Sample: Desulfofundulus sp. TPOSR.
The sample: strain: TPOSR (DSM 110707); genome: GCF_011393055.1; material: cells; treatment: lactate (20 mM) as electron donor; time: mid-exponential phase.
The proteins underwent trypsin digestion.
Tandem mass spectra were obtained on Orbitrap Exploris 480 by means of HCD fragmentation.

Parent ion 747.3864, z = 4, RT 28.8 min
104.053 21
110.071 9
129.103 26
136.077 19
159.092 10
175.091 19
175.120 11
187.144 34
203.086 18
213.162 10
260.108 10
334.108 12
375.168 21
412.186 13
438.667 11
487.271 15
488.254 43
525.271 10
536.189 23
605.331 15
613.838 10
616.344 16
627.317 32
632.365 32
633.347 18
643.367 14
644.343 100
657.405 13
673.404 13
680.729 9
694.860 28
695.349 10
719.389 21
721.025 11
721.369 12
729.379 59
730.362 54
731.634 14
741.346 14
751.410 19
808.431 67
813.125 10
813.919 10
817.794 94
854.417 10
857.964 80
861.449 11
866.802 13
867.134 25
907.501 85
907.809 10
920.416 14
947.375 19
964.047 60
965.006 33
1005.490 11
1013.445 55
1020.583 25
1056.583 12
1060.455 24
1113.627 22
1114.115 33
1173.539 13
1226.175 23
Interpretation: MAGEM[Oxidation]PQDAIIVVNLSGRGDKDVQTVAR, probability 98%
Mods: oxidation on M5; Theoretical neutral mass: 2985.5012 Da; Mass error: +5.1 ppm; Share of listed intensity explained: 49%; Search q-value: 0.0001; Source protein: Tryptophan synthase beta chain (trpB, A0A1M6HGP1); Protein positions: 363-390; Observed mass: 2985.516 Da
Peak assignments: 104.053: imm. M | 175.091: a2 | 175.120: y1 | 203.086: b2 | 213.162: internal IV | 260.108: b3 | 334.108: internal GEM[Oxidation] | 412.186: internal PQDA | 525.271: internal PQDAI | 536.189: b5 | 605.331: y17+++ | 613.838: y11-H2O++ | 673.404: y6 | 680.729: y19+++ | 694.860: y13++ | 751.410: y14++ | 808.431: y15++ | 817.794: y23+++ | 857.964: y16++ | 866.802: y24+++ | 867.134: y24+++ isotope | 907.501: y17++ | 947.375: b9 | 964.047: y18++ | 1020.583: y19++ | 1060.455: b10 | 1113.627: y21++ | 1173.539: b11 | 1226.175: y23++